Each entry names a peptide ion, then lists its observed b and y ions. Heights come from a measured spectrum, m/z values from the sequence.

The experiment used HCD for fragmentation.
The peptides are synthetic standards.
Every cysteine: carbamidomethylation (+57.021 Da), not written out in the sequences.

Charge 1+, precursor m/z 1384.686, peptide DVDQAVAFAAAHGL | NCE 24
[
326.18, 10 [y3]
397.22, 7 [y4]
468.26, 25 [y5]
539.29, 24 [y6]
628.29, 7 [b6]
686.36, 27 [y7]
699.33, 13 [b7]
757.40, 31 [y8]
846.40, 21 [b8]
917.44, 27 [b9]
988.47, 36 [b10]
1055.56, 30 [y11]
1059.51, 45 [b11]
1196.57, 100 [b12]
1253.59, 36 [b13]
1269.66, 12 [y13]
]

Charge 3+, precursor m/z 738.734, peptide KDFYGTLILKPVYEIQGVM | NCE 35
[
150.06, 100 [y1]
244.13, 10 [b2]
249.13, 19 [y2]
306.15, 6 [y3]
391.20, 9 [b3]
434.21, 6 [y4]
469.75, 1 [b8++]
554.26, 9 [b4]
590.34, 1 [b10++]
611.28, 4 [b5]
638.87, 1 [b11++]
688.40, 12 [b12++]
712.33, 12 [b6]
769.93, 10 [b13++]
825.41, 29 [b7]
834.46, 46 [b14++]
891.00, 15 [b15++]
938.50, 27 [b8]
955.03, 2 [b16++]
983.54, 7 [b17++]
1051.58, 25 [b9]
1179.68, 5 [b10]
]

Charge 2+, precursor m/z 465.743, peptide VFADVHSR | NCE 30
[
175.12, 5 [y1]
247.14, 24 [b2]
249.64, 5 [y4++]
262.15, 8 [y2]
307.16, 5 [y5++]
318.18, 2 [b3]
342.67, 15 [y6++]
399.21, 16 [y3]
416.21, 24 [y7++]
433.21, 3 [b4]
498.28, 35 [y4]
613.31, 33 [y5]
684.34, 100 [y6]
831.41, 29 [y7]
]

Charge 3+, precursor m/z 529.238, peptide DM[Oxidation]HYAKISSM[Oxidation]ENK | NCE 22
[
147.11, 7 [y1]
261.16, 31 [y2]
263.07, 23 [b2]
356.15, 3 [y6++]
381.67, 15 [b6++]
400.13, 11 [b3]
412.69, 23 [y7++]
438.21, 33 [b7++]
476.74, 5 [y8++]
481.72, 13 [b8++]
512.26, 16 [y9++]
525.24, 5 [b9++]
537.23, 5 [y4]
563.19, 9 [b4]
593.79, 38 [y10++]
598.76, 5 [b10++]
624.27, 14 [y5]
634.23, 16 [b5]
662.32, 100 [y11++]
663.28, 42 [b11++]
711.30, 53 [y6]
720.30, 10 [b12++]
762.32, 20 [b6]
824.38, 13 [y7]
]

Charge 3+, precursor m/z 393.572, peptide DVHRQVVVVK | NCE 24
[
147.11, 26 [y1]
173.13, 1 [y3++]
215.10, 6 [b2]
246.18, 10 [y2]
254.63, 5 [b4++]
318.66, 11 [b5++]
345.25, 5 [y3]
352.16, 4 [b3]
368.20, 29 [b6++]
414.28, 21 [y7++]
417.73, 54 [b7++]
444.32, 10 [y4]
467.27, 36 [b8++]
482.81, 100 [y8++]
508.26, 1 [b4]
516.80, 2 [b9++]
532.34, 2 [y9++]
543.39, 5 [y5]
636.32, 1 [b5]
671.45, 2 [y6]
735.39, 5 [b6]
834.46, 9 [b7]
933.53, 13 [b8]
]

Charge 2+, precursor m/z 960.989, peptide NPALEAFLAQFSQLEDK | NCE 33
[
147.11, 6 [y1]
212.10, 100 [b2]
262.14, 18 [y2]
283.14, 73 [b3]
391.18, 11 [y3]
396.22, 28 [b4]
504.27, 22 [y4]
525.27, 25 [b5]
596.30, 29 [b6]
632.33, 13 [y5]
719.36, 35 [y6]
743.37, 13 [b7]
856.46, 5 [b8]
866.43, 30 [y7]
927.49, 3 [b9]
994.48, 18 [y8]
1065.52, 48 [y9]
1178.61, 30 [y10]
1325.67, 26 [y11]
1396.71, 25 [y12]
1525.75, 21 [y13]
1638.84, 8 [y14]
]

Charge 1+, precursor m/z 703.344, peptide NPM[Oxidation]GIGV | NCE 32
[
175.11, 5 [y2]
212.10, 39 [b2]
288.19, 3 [y3]
345.21, 4 [y4]
359.14, 46 [b3]
416.16, 100 [b4]
492.25, 13 [y5]
529.24, 63 [b5]
586.27, 19 [b6]
589.30, 84 [y6]
]

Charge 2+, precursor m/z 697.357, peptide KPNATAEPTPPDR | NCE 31
[
175.12, 29 [y1]
226.15, 24 [b2]
340.20, 6 [b3]
341.68, 2 [y6++]
387.20, 3 [y3]
411.24, 8 [b4]
484.25, 30 [y4]
512.28, 9 [b5]
583.32, 9 [b6]
585.30, 5 [y5]
633.31, 36 [y12++]
682.35, 100 [y6]
712.36, 27 [b7]
811.39, 23 [y7]
882.43, 39 [y8]
910.46, 11 [b9]
983.48, 48 [y9]
1054.52, 33 [y10]
1168.56, 46 [y11]
1219.60, 9 [b12]
1265.61, 62 [y12]
]

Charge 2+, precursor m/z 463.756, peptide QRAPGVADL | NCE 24
[
132.10, 35 [y1]
247.13, 84 [y2]
285.17, 5 [b2]
305.18, 14 [b6++]
318.17, 20 [y3]
340.70, 18 [b7++]
356.20, 12 [b3]
398.21, 68 [b8++]
510.28, 11 [b5]
571.31, 11 [y6]
609.35, 72 [b6]
642.35, 4 [y7]
680.38, 100 [b7]
795.41, 68 [b8]
]